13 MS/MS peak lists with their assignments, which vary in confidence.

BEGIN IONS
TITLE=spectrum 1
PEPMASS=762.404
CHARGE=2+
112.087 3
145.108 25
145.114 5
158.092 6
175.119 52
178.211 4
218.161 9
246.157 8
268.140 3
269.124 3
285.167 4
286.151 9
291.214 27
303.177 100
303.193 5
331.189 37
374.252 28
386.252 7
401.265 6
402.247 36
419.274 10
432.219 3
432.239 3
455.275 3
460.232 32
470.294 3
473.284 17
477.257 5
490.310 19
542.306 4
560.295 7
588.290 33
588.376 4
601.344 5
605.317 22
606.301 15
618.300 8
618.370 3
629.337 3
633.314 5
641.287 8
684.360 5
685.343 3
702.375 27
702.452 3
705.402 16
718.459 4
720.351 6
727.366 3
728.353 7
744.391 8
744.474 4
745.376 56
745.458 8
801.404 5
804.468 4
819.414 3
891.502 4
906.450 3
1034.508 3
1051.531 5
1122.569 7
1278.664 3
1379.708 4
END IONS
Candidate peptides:
#1 (itraq4)-TGVAC(cam)SVSQAQK(itraq4) (near certain)
Peak assignments: 303.177 is b2, 402.247 is b3, 374.252 is a3, 291.214 is y1, 145.108 is intact tag, 605.317 is a5, 490.310 is y3, 473.284 is b4, 705.402 is y5, 419.274 is y2, 218.161 is a1, 246.157 is b1, 1122.569 is y9, 401.265 is y2-H2O, 720.351 is b6, 633.314 is b5, 801.404 is b7-H2O, 601.344 is y4-NH3, 1051.531 is y8, 891.502 is y7, 285.167 is b2-H2O, 804.468 is y6, 819.414 is b7, 618.370 is y4, 1034.508 is b9, 1278.664 is y11, 906.450 is b8, 455.275 is b4-H2O

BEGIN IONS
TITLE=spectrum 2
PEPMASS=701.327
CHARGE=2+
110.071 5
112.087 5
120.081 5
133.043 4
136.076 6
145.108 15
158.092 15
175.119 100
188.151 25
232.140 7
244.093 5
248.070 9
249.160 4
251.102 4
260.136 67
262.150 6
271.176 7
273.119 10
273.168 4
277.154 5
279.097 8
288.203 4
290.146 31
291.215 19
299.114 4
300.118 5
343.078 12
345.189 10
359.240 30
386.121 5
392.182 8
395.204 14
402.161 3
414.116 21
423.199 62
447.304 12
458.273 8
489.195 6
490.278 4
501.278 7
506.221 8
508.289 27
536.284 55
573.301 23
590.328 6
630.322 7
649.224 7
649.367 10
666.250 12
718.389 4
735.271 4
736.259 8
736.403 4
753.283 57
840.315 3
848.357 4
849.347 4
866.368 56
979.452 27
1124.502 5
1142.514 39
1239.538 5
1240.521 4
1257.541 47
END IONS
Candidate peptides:
#1 (itraq4)-DYLISC(cam)SEDR (near certain)
Peak assignments: 175.119 is y1, 260.136 is b1, 423.199 is b2, 753.283 is y6, 866.368 is y7, 536.284 is b3, 1142.514 is y9, 290.146 is y2, 508.289 is a3, 979.452 is y8, 145.108 is intact tag, 158.092 is y1-NH3, 395.204 is a2, 666.250 is y5, 273.119 is y2-NH3, 649.367 is b4, 248.070 is int(SC(cam)), 736.259 is y6-NH3, 506.221 is y4, 232.140 is a1, 649.224 is y5-NH3, 489.195 is y4-NH3, 136.076 is imm. Y, 112.087 is imm. R-NH3, 277.154 is int(YL), 1124.502 is y9-H2O, 249.160 is int(YL-CO), 718.389 is b5-H2O, 849.347 is y7-NH3, 133.043 is imm. C(cam), 736.403 is b5, 735.271 is y6-H2O, 848.357 is y7-H2O, 402.161 is y3-NH3

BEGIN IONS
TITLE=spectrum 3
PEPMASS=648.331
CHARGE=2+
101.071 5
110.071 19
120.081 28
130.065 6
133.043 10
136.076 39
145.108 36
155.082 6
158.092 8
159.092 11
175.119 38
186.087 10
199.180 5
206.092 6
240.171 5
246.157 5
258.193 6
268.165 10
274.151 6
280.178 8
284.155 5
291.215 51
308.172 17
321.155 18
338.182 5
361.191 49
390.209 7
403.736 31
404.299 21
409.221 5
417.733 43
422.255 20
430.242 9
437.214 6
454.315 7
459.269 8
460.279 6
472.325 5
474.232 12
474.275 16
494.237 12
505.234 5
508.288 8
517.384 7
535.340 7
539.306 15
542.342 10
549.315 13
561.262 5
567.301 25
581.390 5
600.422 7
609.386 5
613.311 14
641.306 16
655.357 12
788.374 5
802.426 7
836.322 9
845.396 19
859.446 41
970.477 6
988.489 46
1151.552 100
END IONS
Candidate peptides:
#1 (itraq4)-YEGFFGLYR (near certain)
Peak assignments: 988.489 is y8, 859.446 is y7, 136.076 is imm. Y, 175.119 is y1, 145.108 is intact tag, 120.081 is imm. F, 845.396 is b6, 321.155 is y2-NH3, 308.172 is b1, 641.306 is b4, 613.311 is a4, 655.357 is y5, 494.237 is b3, 158.092 is y1-NH3, 280.178 is a1, 508.288 is y4, 802.426 is y6, 970.477 is y8-H2O, 437.214 is b2, 338.182 is y2, 788.374 is b5, 409.221 is a2

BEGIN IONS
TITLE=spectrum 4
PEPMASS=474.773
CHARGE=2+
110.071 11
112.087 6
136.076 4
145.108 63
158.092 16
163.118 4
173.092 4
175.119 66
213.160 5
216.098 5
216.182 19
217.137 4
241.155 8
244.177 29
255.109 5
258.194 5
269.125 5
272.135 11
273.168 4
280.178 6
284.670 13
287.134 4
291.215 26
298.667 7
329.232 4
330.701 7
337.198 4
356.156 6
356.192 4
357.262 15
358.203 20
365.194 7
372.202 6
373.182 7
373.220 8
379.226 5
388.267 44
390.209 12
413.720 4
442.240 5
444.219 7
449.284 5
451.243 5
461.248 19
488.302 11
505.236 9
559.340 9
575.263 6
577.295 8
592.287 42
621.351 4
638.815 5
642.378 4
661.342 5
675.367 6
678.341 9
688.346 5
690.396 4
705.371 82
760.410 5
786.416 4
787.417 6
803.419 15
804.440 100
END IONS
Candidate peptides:
#1 (itraq4)-VIMATNR (toss-up)
#2 (itraq4)-VLMATNR (toss-up)
The sequence fits with Ile and with Leu.
Peak assignments, assuming the first: 705.371 is y6, 175.119 is y1, 145.108 is intact tag, 592.287 is y5, 244.177 is b1, 461.248 is y4, 216.182 is a1, 158.092 is y1-NH3, 357.262 is b2, 390.209 is y3, 272.135 is y2-NH3, 488.302 is b3, 559.340 is b4, 373.182 is y3-NH3, 444.219 is y4-NH3, 372.202 is y3-H2O, 575.263 is y5-NH3, 112.087 is imm. R-NH3, 216.098 is int(TN), 688.346 is y6-NH3, 269.125 is int(ATN-H2O), 173.092 is int(AT), 642.378 is b5-H2O, 287.134 is int(ATN)

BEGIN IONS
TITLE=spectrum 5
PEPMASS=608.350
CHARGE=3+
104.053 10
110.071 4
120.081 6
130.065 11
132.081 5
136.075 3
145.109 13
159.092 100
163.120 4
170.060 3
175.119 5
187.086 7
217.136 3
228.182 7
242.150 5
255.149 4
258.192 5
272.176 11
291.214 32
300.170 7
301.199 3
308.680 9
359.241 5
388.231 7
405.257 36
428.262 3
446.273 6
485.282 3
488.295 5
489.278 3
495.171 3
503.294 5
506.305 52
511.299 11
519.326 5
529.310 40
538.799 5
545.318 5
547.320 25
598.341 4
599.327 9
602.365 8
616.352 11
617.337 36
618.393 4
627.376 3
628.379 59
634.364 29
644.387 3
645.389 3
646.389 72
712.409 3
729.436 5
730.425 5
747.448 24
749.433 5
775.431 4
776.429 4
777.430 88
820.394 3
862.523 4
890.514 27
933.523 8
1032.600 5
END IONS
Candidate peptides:
#1 (itraq4)-LTSTVMLWLQTNK(itraq4) (near certain)
Peak assignments: 159.092 is imm. W, 777.430 is b6, 646.389 is b5, 628.379 is b5-H2O, 506.305 is y3, 529.310 is b4-H2O, 617.337 is y4-NH3, 405.257 is y2, 291.214 is y1, 634.364 is y4, 890.514 is b7, 547.320 is b4, 747.448 is y5, 145.109 is intact tag, 616.352 is y4-H2O, 272.176 is int(LW-CO), 104.053 is imm. M, 308.680 is y4-H2O²⁺, 933.523 is y6, 388.231 is y2-NH3, 300.170 is int(LW), 446.273 is b3, 749.433 is a6, 359.241 is b2, 519.326 is a4, 729.436 is y5-H2O, 488.295 is y3-H2O, 730.425 is y5-NH3, 242.150 is int(LQ), 258.192 is b1, 618.393 is a5, 862.523 is a7, 489.278 is y3-NH3, 428.262 is b3-H2O

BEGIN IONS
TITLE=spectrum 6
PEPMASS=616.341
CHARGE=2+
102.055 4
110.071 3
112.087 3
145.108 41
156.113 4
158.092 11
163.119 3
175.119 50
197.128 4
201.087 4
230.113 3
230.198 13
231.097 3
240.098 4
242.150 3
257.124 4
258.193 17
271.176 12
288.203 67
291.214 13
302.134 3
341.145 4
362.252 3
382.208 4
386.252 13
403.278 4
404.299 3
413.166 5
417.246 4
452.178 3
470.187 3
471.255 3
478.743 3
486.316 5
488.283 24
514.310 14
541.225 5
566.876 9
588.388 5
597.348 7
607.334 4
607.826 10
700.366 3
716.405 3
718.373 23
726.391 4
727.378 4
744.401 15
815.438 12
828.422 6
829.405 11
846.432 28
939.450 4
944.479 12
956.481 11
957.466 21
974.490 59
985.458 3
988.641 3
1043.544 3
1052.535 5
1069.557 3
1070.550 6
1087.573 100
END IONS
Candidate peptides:
#1 (itraq4)-LQQTEAELR (near certain)
Peak assignments: 288.203 is y2, 974.490 is y8, 175.119 is y1, 145.108 is intact tag, 846.432 is y7, 488.283 is y4, 718.373 is y6, 957.466 is y8-NH3, 258.193 is b1, 744.401 is b5, 514.310 is b3, 230.198 is a1, 386.252 is b2, 815.438 is b6, 271.176 is y2-NH3, 944.479 is b7, 829.405 is y7-NH3, 158.092 is y1-NH3, 956.481 is y8-H2O, 607.826 is precursor-NH3²⁺, 597.348 is b4-H2O, 828.422 is y7-H2O, 486.316 is a3, 201.087 is int(EA), 726.391 is b5-H2O, 102.055 is imm. E, 607.334 is precursor-H2O²⁺, 727.378 is b5-NH3, 417.246 is y3, 257.124 is int(QQ), 478.743 is y8-H2O²⁺, 302.134 is int(TEA), 231.097 is int(TE), 230.113 is int(QT), 112.087 is imm. R-NH3, 471.255 is y4-NH3, 716.405 is a5, 700.366 is y6-H2O

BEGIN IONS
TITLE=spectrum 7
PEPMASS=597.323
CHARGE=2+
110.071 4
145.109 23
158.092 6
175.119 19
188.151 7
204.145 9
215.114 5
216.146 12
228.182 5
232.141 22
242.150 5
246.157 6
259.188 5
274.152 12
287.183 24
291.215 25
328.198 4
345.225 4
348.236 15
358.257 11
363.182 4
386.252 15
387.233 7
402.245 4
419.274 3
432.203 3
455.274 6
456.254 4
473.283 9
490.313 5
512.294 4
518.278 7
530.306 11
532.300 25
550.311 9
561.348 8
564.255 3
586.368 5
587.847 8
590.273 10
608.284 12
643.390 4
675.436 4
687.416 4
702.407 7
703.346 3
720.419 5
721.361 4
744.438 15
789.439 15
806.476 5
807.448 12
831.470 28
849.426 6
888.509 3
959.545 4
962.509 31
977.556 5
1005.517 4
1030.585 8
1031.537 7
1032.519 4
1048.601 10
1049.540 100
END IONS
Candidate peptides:
#1 (itraq4)-SMSGTIQLGR (near certain)
Peak assignments: 962.509 is b8, 831.470 is y8, 145.109 is intact tag, 232.141 is b1, 175.119 is y1, 744.438 is y7, 608.284 is b5, 590.273 is b5-H2O, 204.145 is a1, 473.283 is y4, 849.426 is b7, 158.092 is y1-NH3, 455.274 is y4-H2O, 586.368 is y5, 215.114 is y2-NH3, 345.225 is y3, 687.416 is y6, 721.361 is b6, 363.182 is b2, 328.198 is y3-NH3, 456.254 is y4-NH3, 432.203 is b3-H2O

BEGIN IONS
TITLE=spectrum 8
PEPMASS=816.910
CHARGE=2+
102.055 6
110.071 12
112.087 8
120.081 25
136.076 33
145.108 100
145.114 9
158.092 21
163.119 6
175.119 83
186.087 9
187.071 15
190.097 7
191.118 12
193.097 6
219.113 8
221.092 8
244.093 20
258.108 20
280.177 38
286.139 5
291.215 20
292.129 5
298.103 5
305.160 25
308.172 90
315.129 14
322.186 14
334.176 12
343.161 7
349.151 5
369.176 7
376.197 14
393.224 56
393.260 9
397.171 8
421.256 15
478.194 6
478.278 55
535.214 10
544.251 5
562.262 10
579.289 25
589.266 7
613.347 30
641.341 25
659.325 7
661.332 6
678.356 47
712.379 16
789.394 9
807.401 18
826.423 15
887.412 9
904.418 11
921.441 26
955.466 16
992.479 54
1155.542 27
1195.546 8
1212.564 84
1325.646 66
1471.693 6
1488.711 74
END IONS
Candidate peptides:
#1 (itraq4)-YLGYANEVGEAFR (near certain)
Peak assignments: 145.108 is intact tag, 308.172 is b1, 1212.564 is y11, 175.119 is y1, 1325.646 is y12, 393.224 is y3, 478.278 is b3, 992.479 is y9, 678.356 is y6, 280.177 is a1, 136.076 is imm. Y, 613.347 is a4, 1155.542 is y10, 921.441 is y8, 579.289 is y5, 120.081 is imm. F, 305.160 is y2-NH3, 641.341 is b4, 158.092 is y1-NH3, 244.093 is int(NE), 258.108 is int(GEA), 807.401 is y7, 712.379 is b5, 955.466 is b7, 421.256 is b2, 826.423 is b6, 187.071 is int(GE), 322.186 is y2, 376.197 is y3-NH3, 315.129 is int(ANE), 191.118 is int(AF-CO), 334.176 is int(LGY), 904.418 is y8-NH3, 562.262 is y5-NH3, 393.260 is a2, 186.087 is int(AN), 789.394 is y7-H2O, 112.087 is imm. R-NH3, 221.092 is int(GY), 219.113 is int(AF), 1195.546 is y11-NH3, 343.161 is int(NEV), 478.194 is int(YANE), 661.332 is y6-NH3, 102.055 is imm. E, 193.097 is int(GY-CO), 349.151 is int(YAN), 286.139 is int(EVG), 292.129 is int(GYA)

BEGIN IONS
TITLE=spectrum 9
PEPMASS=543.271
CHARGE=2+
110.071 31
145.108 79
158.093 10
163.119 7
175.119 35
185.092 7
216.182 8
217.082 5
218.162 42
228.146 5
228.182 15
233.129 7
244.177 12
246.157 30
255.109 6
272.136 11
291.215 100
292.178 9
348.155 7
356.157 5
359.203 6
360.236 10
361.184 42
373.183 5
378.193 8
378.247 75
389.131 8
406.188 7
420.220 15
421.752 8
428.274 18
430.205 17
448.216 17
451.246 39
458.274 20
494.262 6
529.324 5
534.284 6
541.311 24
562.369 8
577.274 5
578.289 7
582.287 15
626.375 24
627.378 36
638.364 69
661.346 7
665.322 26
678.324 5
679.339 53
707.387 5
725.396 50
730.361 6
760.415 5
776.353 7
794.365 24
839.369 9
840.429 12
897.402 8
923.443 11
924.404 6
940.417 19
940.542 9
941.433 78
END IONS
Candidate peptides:
#1 (itraq4)-FESSTTNR (very likely)
Peak assignments: 145.108 is intact tag, 175.119 is y1, 665.322 is y6, 794.365 is y7, 272.136 is y2-NH3, 158.093 is y1-NH3, 292.178 is b1, 578.289 is y5, 776.353 is y7-H2O, 373.183 is y3-NH3, 577.274 is b4-H2O, 678.324 is b5-H2O

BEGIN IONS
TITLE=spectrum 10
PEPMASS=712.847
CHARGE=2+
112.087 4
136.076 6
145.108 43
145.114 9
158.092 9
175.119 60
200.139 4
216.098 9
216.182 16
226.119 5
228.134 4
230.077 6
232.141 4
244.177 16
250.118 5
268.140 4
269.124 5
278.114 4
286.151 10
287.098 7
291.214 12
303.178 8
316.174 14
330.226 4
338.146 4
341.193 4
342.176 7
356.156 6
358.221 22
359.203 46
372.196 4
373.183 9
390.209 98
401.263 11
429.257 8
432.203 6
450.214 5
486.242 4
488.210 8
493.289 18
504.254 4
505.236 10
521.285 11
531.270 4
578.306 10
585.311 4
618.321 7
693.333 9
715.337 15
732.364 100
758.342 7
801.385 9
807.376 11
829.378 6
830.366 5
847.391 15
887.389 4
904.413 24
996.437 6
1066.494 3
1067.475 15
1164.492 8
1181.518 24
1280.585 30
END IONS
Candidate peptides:
#1 (itraq4)-GGGISSYANDPSR (very likely)
Peak assignments: 175.119 is y1, 359.203 is y3, 145.108 is intact tag, 316.174 is b3, 401.263 is a4, 158.092 is y1-NH3, 429.257 is b4, 342.176 is y3-NH3, 136.076 is imm. Y, 996.437 is y9, 585.311 is b6-H2O, 341.193 is y3-H2O, 112.087 is imm. R-NH3, 1066.494 is b10

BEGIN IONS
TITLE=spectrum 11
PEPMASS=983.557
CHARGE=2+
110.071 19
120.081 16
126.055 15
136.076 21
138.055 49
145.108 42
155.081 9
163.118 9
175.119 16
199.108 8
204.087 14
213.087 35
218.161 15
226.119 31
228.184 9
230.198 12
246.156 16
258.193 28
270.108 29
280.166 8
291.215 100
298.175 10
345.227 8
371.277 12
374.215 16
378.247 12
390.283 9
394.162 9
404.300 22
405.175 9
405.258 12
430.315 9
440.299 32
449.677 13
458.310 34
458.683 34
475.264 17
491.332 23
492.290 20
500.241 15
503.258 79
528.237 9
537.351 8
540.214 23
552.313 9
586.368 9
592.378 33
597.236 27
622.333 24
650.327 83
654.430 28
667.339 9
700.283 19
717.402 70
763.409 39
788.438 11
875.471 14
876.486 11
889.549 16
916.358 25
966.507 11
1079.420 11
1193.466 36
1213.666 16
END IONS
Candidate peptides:
#1 (itraq4)-TQEFILNSPTVTSIK(itraq4) (near certain)
Peak assignments: 291.215 is y1, 650.327 is b4, 503.258 is b3, 145.108 is intact tag, 763.409 is b5, 592.378 is y4, 622.333 is a4, 491.332 is y3, 404.300 is y2, 475.264 is a3, 889.549 is y7, 374.215 is b2, 120.081 is imm. F, 246.156 is b1, 218.161 is a1, 876.486 is b6, 788.438 is y13-NH3²⁺, 298.175 is int(PTV), 405.175 is int(QEF), 280.166 is int(PTV-H2O)

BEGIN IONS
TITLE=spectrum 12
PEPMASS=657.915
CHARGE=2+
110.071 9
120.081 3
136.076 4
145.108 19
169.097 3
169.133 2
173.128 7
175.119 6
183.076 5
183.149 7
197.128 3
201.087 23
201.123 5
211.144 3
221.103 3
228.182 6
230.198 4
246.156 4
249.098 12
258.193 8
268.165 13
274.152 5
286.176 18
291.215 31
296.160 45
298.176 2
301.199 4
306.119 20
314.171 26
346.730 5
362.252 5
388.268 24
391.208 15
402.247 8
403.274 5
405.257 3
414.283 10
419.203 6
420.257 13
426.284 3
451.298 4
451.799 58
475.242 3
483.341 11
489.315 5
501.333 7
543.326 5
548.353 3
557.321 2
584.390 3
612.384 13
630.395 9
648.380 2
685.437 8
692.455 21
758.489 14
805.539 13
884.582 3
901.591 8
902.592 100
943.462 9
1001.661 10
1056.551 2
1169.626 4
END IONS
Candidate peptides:
#1 (ac)-ASLVPLK(itraq4)EK(itraq4) (near certain)
Peak assignments: 902.592 is y5, 451.799 is y5²⁺, 296.160 is b3-H2O, 291.215 is y1, 314.171 is b3, 201.087 is b2, 692.455 is y3, 145.108 is intact tag, 286.176 is a3, 420.257 is y2, 612.384 is int(PLK(itraq4)E), 805.539 is y4, 483.341 is int(PLK(itraq4)), 1001.661 is y6, 402.247 is y2-H2O, 501.333 is y6²⁺, 173.128 is int(SL-CO), 183.149 is int(PL-CO), 183.076 is b2-H2O, 403.274 is y4²⁺, 201.123 is int(SL), 884.582 is y5-H2O, 211.144 is int(PL), 197.128 is int(VP), 169.133 is int(VP-CO)

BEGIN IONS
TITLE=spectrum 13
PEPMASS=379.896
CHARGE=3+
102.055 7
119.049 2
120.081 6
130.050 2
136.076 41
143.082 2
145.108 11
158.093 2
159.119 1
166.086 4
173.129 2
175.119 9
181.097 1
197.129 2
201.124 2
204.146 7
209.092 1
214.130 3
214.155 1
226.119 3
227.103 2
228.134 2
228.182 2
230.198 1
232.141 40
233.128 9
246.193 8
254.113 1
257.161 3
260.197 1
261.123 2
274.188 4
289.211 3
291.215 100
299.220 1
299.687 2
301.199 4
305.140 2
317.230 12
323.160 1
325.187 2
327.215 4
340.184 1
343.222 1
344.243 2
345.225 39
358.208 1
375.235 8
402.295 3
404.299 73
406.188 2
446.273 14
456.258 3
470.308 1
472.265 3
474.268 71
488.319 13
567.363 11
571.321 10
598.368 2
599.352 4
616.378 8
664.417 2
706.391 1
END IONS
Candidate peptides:
#1 (itraq4)-SIEPYLK(itraq4) (near certain)
Peak assignments: 291.215 is y1, 404.299 is y2, 474.268 is b3, 136.076 is imm. Y, 232.141 is b1, 345.225 is b2, 446.273 is a3, 317.230 is a2, 145.108 is intact tag, 567.363 is y3, 571.321 is b4, 233.128 is int(PY-CO), 204.146 is a1, 102.055 is imm. E, 274.188 is y1-NH3, 327.215 is b2-H2O, 456.258 is b3-H2O, 664.417 is y4, 227.103 is int(EP), 261.123 is int(PY), 209.092 is int(EP-H2O), 340.184 is int(IEP)

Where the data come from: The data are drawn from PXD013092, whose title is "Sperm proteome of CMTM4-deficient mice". organism=Mus musculus. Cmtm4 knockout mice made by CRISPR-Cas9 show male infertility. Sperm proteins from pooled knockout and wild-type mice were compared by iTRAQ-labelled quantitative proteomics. The protease here was trypsin. Instrument of acquisition: Q Exactive.